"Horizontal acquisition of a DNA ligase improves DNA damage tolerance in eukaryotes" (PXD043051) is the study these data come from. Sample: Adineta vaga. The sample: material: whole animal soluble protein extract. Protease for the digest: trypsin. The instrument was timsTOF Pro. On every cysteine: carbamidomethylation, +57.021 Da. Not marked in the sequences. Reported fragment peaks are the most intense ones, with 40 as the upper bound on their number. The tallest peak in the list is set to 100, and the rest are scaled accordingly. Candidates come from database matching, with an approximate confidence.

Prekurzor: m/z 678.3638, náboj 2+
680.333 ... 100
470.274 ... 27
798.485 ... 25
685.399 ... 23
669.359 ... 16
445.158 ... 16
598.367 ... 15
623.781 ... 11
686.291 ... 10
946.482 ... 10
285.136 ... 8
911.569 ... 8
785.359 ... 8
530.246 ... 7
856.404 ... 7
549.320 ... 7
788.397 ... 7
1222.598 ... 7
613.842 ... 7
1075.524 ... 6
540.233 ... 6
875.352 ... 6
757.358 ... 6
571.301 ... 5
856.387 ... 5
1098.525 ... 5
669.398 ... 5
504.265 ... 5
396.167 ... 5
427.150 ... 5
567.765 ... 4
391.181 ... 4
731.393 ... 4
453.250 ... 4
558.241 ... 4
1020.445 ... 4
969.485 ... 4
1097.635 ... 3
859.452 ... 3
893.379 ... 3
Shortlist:
#1 EEGEILSKPPTR (0.99)
Modified residues: none; Molecular formula: C58H98N16O21; Calculated monoisotopic mass: 1354.7092 Da; Precursor mass error: +2.8 ppm; Bonds covered: 7 of 11; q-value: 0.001; Precursor neutral mass: 1354.713 Da
Fragment ions: y4 at 470.27, y5 +K at 598.37, y6 +S at 685.40, y7 +L at 798.49, y8 +I at 911.57, y10 +GE at 1097.64, y10^2 at 549.32, y11^2 +E at 613.84, b4 at 445.16, b5 +I at 558.24, y4-NH3 at 453.25, b4-H2O at 427.15, b5-H2O at 540.23, a5 at 530.25, p-H2O^2 at 669.36